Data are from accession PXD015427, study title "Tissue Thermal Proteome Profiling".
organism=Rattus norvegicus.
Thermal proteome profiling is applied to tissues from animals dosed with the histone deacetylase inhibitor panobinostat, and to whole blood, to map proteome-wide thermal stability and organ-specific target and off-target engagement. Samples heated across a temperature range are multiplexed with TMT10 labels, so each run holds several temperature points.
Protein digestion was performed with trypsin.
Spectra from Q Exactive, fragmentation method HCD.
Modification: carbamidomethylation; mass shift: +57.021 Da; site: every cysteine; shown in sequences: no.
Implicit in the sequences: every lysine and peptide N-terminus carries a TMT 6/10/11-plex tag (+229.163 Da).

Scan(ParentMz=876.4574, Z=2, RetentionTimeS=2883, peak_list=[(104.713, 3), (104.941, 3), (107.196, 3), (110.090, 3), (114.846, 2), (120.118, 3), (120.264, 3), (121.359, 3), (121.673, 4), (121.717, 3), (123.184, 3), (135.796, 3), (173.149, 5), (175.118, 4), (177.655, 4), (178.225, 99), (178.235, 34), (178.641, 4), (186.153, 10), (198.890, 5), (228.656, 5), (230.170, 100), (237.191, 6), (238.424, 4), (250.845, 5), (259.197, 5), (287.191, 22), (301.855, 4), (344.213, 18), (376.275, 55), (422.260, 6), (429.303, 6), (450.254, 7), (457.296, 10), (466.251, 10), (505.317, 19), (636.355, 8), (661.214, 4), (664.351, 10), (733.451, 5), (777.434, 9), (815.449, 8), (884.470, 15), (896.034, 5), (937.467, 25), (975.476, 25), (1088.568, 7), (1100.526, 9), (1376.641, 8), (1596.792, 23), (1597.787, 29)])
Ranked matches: {"GYP[Oxidation]TICYFEK": "more likely than not"}
Peak annotations:
y1: 376.275
y2: 505.317
y4: 815.449
y5: 975.476
y6: 1088.568
b1: 287.191
b2: 450.254
b4: 664.351
b5: 777.434
b6: 937.467
b7: 1100.526
b9: 1376.641
a1: 259.197
a2: 422.260
a4: 636.355
tag ion: 230.170